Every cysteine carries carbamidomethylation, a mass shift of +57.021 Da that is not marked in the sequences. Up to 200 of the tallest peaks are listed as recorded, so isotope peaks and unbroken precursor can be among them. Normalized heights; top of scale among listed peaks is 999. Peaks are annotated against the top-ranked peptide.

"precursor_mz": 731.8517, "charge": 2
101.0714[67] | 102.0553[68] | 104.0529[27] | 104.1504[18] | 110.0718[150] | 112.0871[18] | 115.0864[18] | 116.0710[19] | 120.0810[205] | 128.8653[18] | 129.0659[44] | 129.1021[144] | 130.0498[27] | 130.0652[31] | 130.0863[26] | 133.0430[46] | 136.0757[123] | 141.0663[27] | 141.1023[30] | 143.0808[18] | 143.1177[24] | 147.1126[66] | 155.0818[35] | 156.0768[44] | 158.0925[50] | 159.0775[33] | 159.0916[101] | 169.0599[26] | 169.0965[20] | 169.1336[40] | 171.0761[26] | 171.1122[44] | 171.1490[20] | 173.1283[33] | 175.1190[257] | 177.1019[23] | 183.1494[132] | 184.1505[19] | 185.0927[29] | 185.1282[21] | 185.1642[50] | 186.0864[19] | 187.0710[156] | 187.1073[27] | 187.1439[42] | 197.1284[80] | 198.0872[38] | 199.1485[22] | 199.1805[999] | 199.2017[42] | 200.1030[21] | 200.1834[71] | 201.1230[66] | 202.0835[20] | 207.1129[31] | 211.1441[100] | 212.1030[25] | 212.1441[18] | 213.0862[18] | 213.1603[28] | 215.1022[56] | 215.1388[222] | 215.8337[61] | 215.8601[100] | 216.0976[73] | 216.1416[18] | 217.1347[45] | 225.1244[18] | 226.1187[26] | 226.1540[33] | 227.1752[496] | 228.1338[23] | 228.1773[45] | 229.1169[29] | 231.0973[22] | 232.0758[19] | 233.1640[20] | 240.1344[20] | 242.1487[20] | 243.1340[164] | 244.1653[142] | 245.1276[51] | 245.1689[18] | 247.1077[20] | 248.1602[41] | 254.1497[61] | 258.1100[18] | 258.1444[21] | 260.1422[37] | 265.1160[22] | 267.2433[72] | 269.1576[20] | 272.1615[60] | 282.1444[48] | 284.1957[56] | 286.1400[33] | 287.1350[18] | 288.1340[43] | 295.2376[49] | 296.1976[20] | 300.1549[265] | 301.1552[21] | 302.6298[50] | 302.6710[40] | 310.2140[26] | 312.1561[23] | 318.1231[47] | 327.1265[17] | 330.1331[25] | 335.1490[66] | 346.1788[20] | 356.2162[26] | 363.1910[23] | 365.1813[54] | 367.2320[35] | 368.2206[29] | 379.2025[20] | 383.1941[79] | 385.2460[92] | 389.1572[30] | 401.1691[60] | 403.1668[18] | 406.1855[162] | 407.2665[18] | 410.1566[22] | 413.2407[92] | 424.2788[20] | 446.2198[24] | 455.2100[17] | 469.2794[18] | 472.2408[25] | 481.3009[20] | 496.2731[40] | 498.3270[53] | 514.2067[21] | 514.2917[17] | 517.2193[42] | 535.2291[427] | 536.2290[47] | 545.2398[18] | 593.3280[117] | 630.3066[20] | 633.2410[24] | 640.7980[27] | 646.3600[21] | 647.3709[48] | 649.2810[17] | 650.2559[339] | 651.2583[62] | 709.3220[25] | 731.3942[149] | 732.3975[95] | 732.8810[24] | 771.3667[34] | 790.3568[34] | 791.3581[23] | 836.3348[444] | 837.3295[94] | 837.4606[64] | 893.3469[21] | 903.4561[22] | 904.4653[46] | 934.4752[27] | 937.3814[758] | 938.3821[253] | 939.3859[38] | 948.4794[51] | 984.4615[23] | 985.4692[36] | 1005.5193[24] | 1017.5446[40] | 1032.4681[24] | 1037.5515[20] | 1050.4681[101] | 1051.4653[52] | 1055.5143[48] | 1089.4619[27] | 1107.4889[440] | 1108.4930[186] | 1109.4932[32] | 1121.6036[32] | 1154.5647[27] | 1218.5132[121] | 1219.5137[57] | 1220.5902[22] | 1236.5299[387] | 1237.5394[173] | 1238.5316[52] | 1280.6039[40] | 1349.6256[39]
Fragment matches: y1 +R = 175.1190 | y2 +C = 335.1490 | y3 +A = 406.1855 | y4 +E = 535.2291 | y5 +D = 650.2559 | y6 +W = 836.3348 | y7 +T = 937.3814 | y8 +L = 1050.4681 | y9 +G = 1107.4889 | y10 +E = 1236.5299 | y11 +L = 1349.6256 | b2 +LL = 227.1752 | b3 +E = 356.2162 | b4 +G = 413.2407 | y1-NH3 = 158.0925 | y2-NH3 = 318.1231 | y3-NH3 = 389.1572 | y4-H2O = 517.2193 | y6-NH3^2+ = 410.1566 | y9-H2O^2+ = 545.2398 | y10-H2O = 1218.5132 | a2 = 199.1805 | a4 = 385.2460 | GL-CO internal = 143.1177 | EG-CO internal = 159.0775 | EG-H2O internal = 169.0599 | GL internal = 171.1122 | EG internal = 187.0710 | LT-CO internal = 187.1439 | LT-H2O internal = 197.1284 | LT internal = 215.1388 | LE-H2O internal = 225.1244 | AC internal = 232.0758 | LE internal = 243.1340 | GLT-H2O internal = 254.1497 | GLT internal = 272.1615 | LEG-H2O internal = 282.1444 | TW internal = 288.1340 | LEG internal = 300.1549 | E immonium = 102.0553 | R-NH3 immonium = 112.0871 | C(cam) immonium = 133.0430 | W immonium = 159.0916 | a2 iso1 = 200.1834 | b2 iso1 = 228.1773 | LEG internal iso1 = 301.1552 | y4 iso1 = 536.2290 | y5 iso1 = 651.2583 | y7 iso1 = 938.3821 | y7 iso2 = 939.3859 | y8 iso1 = 1051.4653 | y9 iso1 = 1108.4930 | y9 iso2 = 1109.4932 | y10-H2O iso1 = 1219.5137 | y10 iso1 = 1237.5394
Suggested sequence: LLEGLTWDEACR
Confidence in the match: confident, 99%
PTMs: only the fixed ones | Chemical formula: C63H99N17O21S | Explained intensity: 60% | Cleavages seen: 11 of 11 | Source protein: Adducin related protein (EmuJ_000830600, A0A068YEQ8) | Measured neutral mass: 1461.689 Da | Stretches of unproven order: none

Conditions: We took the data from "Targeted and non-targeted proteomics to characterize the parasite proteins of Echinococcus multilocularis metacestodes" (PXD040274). The sample originates from Echinococcus multilocularis. Conditions of this sample: material: metacestode vesicle tissue; method: nanoLC C18, Q Exactive, data-dependent label-free. Protein cleavage by trypsin. The fragmentation method was HCD.